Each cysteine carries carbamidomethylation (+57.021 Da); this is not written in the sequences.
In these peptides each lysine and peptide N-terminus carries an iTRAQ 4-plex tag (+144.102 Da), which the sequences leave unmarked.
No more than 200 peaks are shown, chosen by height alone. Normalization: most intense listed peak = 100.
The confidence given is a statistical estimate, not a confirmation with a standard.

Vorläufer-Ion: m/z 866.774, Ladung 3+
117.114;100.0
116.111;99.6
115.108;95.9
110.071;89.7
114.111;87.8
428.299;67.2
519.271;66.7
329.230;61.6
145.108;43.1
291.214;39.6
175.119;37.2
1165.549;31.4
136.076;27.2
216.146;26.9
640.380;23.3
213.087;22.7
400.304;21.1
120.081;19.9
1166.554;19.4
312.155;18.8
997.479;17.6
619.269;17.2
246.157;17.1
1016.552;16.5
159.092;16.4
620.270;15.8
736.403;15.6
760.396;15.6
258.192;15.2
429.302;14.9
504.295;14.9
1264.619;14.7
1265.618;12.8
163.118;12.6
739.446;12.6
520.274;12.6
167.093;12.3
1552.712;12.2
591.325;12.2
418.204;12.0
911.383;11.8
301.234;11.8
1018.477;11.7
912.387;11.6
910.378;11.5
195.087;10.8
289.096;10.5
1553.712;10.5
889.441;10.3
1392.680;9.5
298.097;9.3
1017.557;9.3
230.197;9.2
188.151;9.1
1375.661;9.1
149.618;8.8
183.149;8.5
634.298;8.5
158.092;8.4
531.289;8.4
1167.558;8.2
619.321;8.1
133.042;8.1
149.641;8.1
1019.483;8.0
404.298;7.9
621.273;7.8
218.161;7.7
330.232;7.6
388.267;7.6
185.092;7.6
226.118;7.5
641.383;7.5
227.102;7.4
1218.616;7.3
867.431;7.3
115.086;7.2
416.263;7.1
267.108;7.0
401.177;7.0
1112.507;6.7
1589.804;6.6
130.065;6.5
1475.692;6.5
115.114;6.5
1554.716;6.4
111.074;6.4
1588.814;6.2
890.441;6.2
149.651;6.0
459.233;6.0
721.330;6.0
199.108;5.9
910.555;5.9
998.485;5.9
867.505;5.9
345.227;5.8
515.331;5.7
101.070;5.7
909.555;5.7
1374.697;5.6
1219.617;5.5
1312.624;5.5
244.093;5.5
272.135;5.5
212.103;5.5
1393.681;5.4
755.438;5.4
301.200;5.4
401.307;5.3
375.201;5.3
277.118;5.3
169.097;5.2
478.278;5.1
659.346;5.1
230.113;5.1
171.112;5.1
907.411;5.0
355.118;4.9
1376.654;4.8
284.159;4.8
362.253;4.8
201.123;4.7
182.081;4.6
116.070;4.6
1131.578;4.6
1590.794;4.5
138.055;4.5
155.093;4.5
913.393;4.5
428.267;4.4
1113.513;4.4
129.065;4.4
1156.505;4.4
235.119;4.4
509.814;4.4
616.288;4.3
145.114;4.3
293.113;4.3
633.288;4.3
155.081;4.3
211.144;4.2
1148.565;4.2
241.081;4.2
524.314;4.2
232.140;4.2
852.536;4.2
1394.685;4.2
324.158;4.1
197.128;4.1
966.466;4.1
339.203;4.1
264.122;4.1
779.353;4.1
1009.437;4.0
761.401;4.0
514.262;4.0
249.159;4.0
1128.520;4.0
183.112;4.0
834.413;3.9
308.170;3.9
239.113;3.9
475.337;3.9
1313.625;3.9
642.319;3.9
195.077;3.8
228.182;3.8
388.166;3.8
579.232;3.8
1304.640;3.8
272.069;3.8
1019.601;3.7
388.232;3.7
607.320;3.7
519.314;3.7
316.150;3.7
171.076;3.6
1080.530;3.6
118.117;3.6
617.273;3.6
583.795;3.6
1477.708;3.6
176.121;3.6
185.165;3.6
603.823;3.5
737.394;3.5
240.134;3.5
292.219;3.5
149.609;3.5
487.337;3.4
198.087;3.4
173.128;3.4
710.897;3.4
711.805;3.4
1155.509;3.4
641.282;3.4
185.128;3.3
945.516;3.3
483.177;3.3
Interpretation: ALVPDVLGHCQVFEETQIGGER - very strong, 99%
PTMs: only the fixed ones
Theoretical neutral mass: 2597.3030 Da
Bond coverage: 18 of 21
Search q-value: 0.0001
Protein: T-complex protein 1 subunit eta (Cct7, P80313)
Residues: 336-357
Organism: Mus musculus
Observed mass: 2597.300 Da
Specificity: one end was not made by the enzyme
Residues the ladder does not order: P4-D5, G19-E21
Peaks accounted for:
| m/z | ion |
|---|---|
| 101.070 | immonium Q |
| 110.071 | immonium H |
| 111.074 | immonium H 13C |
| 114.111 | reporter ion |
| 115.108 | reporter ion |
| 115.114 | reporter ion |
| 116.111 | reporter ion |
| 117.114 | reporter ion |
| 118.117 | reporter ion 13C |
| 120.081 | immonium F |
| 133.042 | immonium C(cam) |
| 145.108 | intact tag |
| 158.092 | y1-17 |
| 167.093 | internal-GH-28 |
| 171.112 | internal-LG |
| 175.119 | y1 |
| 176.121 | y1 13C |
| 185.092 | internal-PD-28 |
| 188.151 | a1 |
| 195.087 | internal-GH |
| 197.128 | internal-VP |
| 212.103 | internal-TQ-18 |
| 213.087 | internal-PD |
| 216.146 | b1 |
| 230.113 | internal-TQ |
| 244.093 | internal-GGE |
| 277.118 | internal-FE |
| 289.096 | internal-CQ |
| 298.097 | internal-HC |
| 301.234 | a2 |
| 308.170 | internal-LGH |
| 312.155 | internal-VPD |
| 329.230 | b2 |
| 330.232 | b2 13C |
| 355.118 | internal-GHC |
| 375.201 | internal-QVF |
| 388.166 | internal-CQV |
| 400.304 | a3 |
| 401.177 | y4-17 |
| 401.307 | a3 13C |
| 418.204 | y4 |
| 428.299 | b3 |
| 429.302 | b3 13C |
| 483.177 | internal-GHCQ |
| 514.262 | y5-17 |
| 531.289 | y5 |
| 603.823 | b10^2 |
| 619.321 | internal-PDVLGH |
| 640.380 | b5 |
| 641.383 | b5 13C |
| 642.319 | y6-17 |
| 659.346 | y6 |
| 739.446 | b6 |
| 760.396 | y7 |
| 761.401 | y7 13C |
| 852.536 | b7 |
| 889.441 | y8 |
| 890.441 | y8 13C |
| 909.555 | b8 |
| 910.555 | b8 13C |
| 1018.477 | y9 |
| 1019.483 | y9 13C |
| 1165.549 | y10 |
| 1166.554 | y10 13C |
| 1167.558 | y10 13C2 |
| 1264.619 | y11 |
| 1265.618 | y11 13C |
| 1375.661 | y12-17 |
| 1376.654 | y12-17 13C |
| 1392.680 | y12 |
| 1393.681 | y12 13C |
| 1394.685 | y12 13C2 |
| 1552.712 | y13 |
| 1553.712 | y13 13C |
| 1554.716 | y13 13C2 |

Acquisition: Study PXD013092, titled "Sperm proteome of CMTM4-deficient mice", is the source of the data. The sample is from Mus musculus. Conditions of this sample: material: sperm; itraq mix: Cmtm4 knockout and wild type. Digestion was done with trypsin. Recorded on Q Exactive.